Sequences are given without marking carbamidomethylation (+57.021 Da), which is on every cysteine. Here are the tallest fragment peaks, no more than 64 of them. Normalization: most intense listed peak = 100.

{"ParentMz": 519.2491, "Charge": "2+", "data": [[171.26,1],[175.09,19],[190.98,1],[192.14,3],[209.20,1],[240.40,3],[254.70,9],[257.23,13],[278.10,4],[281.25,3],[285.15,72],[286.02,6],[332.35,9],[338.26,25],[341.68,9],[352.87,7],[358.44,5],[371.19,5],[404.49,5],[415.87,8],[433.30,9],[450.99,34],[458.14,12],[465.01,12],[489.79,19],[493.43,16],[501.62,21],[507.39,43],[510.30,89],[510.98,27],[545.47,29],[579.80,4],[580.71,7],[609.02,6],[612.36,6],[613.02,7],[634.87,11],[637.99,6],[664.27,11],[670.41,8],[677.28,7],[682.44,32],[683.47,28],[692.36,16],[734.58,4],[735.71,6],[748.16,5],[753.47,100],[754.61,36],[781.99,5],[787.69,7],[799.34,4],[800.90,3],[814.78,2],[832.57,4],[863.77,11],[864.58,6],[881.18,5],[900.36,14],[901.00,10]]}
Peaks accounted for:
y1+ 175.09
a2+ 257.23
b2+ 285.15
b3-H2O+ 338.26
y6++ 341.68
y8++ 450.99
y4+ 458.14
b4+ 493.43
p-H2O++ 510.30
y5+ 545.47
b6+ 677.28
y6+ 682.44
y7+ 753.47
y7+ 13C 754.61
y8+ 900.36
Candidate: HFAHSPADR (almost certain, 99%)
PTMs: none; Formula: C45H64N16O13; Theoretical neutral mass: 1036.4839 Da; Precursor error: -0.2 ppm; Matched intensity: 57%; Bonds covered: 7 of 8; Stretches of unproven order: A7-D8

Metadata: Origin (species): Homo sapiens. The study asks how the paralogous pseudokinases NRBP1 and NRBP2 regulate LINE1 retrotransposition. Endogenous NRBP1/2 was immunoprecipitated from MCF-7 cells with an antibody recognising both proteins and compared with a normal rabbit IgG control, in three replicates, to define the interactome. Conditions of this sample: strain: MCF-7; material: cells; extract: immunoprecipitate, in-gel trypsin digest. Enzyme used for proteolysis: trypsin. Fragment masses are of low resolution, good to about 0.5 m/z.